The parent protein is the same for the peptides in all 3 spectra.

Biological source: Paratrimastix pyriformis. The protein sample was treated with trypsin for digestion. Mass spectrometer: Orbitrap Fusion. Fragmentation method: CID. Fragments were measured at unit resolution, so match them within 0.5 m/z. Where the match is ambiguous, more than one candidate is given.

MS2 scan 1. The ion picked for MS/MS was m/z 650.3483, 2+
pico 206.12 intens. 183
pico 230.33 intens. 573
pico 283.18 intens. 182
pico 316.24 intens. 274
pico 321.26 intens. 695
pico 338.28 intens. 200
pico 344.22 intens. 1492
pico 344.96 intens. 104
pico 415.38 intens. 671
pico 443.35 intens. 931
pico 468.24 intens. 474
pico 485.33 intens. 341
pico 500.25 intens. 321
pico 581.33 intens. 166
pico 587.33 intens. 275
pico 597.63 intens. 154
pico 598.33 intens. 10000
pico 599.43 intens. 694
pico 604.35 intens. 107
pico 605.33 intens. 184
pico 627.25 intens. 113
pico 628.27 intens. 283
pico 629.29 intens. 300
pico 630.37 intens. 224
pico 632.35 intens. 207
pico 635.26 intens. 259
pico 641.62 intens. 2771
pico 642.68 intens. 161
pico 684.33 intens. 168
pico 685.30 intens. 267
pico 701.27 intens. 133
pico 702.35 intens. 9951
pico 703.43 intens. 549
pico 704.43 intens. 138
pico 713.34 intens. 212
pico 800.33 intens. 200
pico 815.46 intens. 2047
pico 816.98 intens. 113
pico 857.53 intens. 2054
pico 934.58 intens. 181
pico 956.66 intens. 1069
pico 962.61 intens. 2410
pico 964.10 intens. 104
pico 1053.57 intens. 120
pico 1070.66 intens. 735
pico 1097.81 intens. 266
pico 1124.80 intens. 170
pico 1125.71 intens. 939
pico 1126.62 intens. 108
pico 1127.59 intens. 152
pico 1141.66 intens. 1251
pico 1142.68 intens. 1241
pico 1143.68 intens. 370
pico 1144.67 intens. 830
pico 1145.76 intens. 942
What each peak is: {"316.24": "a1", "321.26": "y2-NH3", "344.22": "b1", "415.38": "a2", "443.35": "b2", "468.24": "y3-NH3", "485.33": "y3", "500.25": "b3", "587.33": "b4", "598.33": "y4", "599.43": "y4 isotope", "641.62": "prec-H2O++", "685.30": "b5-NH3", "702.35": "b5", "703.43": "b5 isotope", "713.34": "y5", "815.46": "b6", "857.53": "y7", "956.66": "y8", "962.61": "b7", "1125.71": "b8", "1126.62": "b8 isotope"}
Suggested sequence: (+229.16)-NVGSDIFYR 99%

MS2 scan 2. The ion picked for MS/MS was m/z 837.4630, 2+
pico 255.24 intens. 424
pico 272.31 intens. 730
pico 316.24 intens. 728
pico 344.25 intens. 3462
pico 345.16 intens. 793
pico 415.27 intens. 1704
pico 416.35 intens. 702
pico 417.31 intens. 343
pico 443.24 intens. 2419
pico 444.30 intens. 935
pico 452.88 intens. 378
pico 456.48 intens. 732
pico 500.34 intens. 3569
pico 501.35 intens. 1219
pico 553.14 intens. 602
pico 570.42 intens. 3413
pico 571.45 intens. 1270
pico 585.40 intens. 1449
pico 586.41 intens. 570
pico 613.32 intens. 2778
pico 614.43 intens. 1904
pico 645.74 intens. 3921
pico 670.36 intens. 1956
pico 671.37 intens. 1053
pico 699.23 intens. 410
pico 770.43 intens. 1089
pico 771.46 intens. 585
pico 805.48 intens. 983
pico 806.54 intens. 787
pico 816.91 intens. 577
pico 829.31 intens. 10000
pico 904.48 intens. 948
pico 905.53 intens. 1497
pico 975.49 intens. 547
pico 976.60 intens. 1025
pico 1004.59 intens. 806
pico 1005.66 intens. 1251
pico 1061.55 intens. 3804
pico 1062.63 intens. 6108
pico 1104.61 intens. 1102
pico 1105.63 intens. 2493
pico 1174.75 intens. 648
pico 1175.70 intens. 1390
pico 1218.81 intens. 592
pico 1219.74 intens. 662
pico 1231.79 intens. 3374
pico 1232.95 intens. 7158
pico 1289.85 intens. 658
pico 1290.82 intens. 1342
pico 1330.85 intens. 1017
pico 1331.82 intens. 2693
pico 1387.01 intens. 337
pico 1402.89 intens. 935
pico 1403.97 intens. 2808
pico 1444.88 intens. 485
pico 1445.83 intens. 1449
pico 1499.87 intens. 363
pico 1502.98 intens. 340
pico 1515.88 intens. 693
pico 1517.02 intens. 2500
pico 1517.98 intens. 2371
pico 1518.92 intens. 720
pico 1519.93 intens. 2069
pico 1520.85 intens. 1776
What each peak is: {"255.24": "y2-NH3", "272.31": "y2", "316.24": "a1", "344.25": "b1", "415.27": "a2", "443.24": "b2", "444.30": "b2 isotope", "456.48": "y4", "500.34": "b3", "501.35": "b3 isotope", "570.42": "y5", "571.45": "y5 isotope", "585.40": "a4", "613.32": "b4", "670.36": "b5", "671.37": "b5 isotope", "699.23": "y6", "770.43": "y7", "771.46": "y7 isotope", "805.48": "a6", "829.31": "prec-NH3++", "904.48": "b7", "975.49": "b8", "1004.59": "y9", "1061.55": "y10", "1104.61": "b9", "1174.75": "y11", "1218.81": "b10", "1231.79": "y12", "1289.85": "b11", "1330.85": "y13", "1402.89": "b12", "1499.87": "b13"}
Suggested sequence: (+229.16)-NVGIGYAAENALPR 99%

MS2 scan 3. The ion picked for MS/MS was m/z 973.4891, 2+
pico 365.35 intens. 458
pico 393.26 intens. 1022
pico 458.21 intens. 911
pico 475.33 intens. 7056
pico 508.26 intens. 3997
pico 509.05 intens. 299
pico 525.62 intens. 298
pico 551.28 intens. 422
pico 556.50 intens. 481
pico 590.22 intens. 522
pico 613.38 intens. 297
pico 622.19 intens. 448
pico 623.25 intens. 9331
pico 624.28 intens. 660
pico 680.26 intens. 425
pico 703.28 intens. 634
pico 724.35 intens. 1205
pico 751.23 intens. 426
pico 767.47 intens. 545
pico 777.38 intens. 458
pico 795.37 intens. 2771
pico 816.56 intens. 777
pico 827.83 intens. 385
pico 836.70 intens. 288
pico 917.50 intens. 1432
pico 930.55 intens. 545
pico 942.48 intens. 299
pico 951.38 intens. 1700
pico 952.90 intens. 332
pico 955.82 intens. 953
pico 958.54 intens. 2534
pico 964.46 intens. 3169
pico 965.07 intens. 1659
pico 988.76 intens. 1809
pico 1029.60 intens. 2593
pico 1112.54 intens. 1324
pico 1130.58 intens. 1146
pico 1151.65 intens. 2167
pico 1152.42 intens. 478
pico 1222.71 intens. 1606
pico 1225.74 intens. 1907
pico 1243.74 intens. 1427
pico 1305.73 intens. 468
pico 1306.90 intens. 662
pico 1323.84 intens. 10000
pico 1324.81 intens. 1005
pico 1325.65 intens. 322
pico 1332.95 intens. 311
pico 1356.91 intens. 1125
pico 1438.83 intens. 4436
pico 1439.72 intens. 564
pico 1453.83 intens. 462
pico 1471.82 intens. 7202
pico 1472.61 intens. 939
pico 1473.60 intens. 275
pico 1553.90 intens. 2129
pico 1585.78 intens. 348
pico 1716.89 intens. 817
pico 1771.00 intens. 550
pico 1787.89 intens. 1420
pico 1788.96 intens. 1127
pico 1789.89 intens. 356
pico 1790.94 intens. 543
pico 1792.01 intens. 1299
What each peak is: {"365.35": "a1", "393.26": "b1", "458.21": "y4-NH3", "475.33": "y4", "508.26": "b2", "590.22": "y5", "623.25": "b3", "624.28": "b3 isotope", "703.28": "y6", "724.35": "b4", "767.47": "a5", "777.38": "b5-H2O", "795.37": "b5", "816.56": "y7", "917.50": "y8", "930.55": "a6", "958.54": "b6", "964.46": "prec-H2O++", "988.76": "y9", "1029.60": "b7", "1112.54": "b8-H2O", "1130.58": "b8", "1151.65": "y10", "1222.71": "y11", "1225.74": "b9-H2O", "1243.74": "b9", "1305.73": "y12-H2O", "1323.84": "y12", "1324.81": "y12 isotope", "1356.91": "b10", "1438.83": "y13", "1439.72": "y13 isotope", "1453.83": "b11-H2O", "1471.82": "b11", "1553.90": "y14", "1585.78": "b12"}
Suggested sequence: (+229.16)-YDDTAYATILDNSVR 99%

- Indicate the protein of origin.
  Beta-amylase (PAPYR_7290, A0ABQ8UFY0).

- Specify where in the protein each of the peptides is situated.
  NVGSDIFYR (118-126), NVGIGYAAENALPR (374-387), YDDTAYATILDNSVR (388-402).

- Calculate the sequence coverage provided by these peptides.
  Coverage: 38 of 438 residues, 9%.